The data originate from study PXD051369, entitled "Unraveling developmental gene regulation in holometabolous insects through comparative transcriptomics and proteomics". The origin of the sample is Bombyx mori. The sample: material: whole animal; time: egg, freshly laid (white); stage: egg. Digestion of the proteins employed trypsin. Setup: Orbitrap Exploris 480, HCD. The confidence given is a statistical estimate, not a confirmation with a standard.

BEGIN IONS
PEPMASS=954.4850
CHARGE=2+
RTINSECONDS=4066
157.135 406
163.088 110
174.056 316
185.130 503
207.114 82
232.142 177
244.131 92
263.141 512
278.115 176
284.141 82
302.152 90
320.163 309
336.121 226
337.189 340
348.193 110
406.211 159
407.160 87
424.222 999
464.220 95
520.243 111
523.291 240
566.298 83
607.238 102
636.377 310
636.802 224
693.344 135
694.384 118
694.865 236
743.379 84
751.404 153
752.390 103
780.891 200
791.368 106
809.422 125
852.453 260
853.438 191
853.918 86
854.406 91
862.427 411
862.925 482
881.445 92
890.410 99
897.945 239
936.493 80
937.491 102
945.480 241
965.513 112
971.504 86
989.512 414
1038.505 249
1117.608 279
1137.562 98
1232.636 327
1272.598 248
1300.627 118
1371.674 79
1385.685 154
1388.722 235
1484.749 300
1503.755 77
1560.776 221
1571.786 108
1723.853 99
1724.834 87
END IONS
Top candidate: not identified
Measured neutral mass: 1906.955 Da